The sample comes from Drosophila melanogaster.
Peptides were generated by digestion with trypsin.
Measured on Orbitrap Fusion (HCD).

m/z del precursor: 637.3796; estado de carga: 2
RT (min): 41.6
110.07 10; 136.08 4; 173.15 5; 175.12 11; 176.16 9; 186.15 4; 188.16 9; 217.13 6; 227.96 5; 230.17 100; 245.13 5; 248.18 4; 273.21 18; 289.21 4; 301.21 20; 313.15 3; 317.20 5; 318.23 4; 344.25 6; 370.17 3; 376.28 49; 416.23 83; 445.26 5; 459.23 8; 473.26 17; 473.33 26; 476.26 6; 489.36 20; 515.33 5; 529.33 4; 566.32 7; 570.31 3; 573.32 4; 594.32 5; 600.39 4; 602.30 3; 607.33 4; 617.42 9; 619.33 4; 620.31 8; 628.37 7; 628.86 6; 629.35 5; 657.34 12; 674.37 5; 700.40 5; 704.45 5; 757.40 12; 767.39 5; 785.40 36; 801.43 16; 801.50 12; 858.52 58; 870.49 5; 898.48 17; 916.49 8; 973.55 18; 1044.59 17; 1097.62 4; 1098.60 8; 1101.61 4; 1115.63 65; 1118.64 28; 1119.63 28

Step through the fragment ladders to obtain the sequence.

The precursor has m/z 637.3796 and charge 2+, which gives a neutral mass of 1272.745 Da.

y series (read from the C-terminus; start 19.018, water plus a proton):
y1 376.28: +357.26 = K(+229.16)
y2 489.36: +113.08 = L/I
y3 617.42: +128.06 = Q
y4 704.45: +87.03 = S
y5 801.50: +97.05 = P
y6 858.52: +57.02 = G
y7 973.55: +115.03 = D
MH+ exceeds the last y ion by 300.20, corresponding to A with the terminal +229.16

b series, N-terminal end first, starting from the mass of a proton (1.007):
b1 301.21: +300.20 = A with the terminal +229.16
b2 416.23: +115.02 = D
b3 473.26: +57.03 = G
b4 570.31: +97.05 = P
b5 657.34: +87.03 = S
b6 785.40: +128.06 = Q
b7 898.48: +113.08 = L/I
Subtracting water and the last b ion from MH+: 357.26 = K(+229.16)

[+229.1629]-ADGPSQIK[+229.1629] is the matched peptide, and its calculated mass is 1272.744 Da. These steps cannot tell L from I.

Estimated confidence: 99%
Explained peaks: y1 (376.28); y2 (489.36); y3 (617.42); y4 (704.45); y5 (801.50); y6 (858.52); y7 (973.55); b1 (301.21); b2 (416.23); b3 (473.26); b4 (570.31); b5 (657.34); b6 (785.40); b7 (898.48); y3-NH3 (600.39); b6-H2O (767.39); a1 (273.21); a3 (445.26); a5 (629.35); a6 (757.40); a7 (870.49); precursor-H2O++ (628.37); precursor-NH3++ (628.86); internal PSQ (313.15); internal GPSQ (370.17); tag ion (230.17)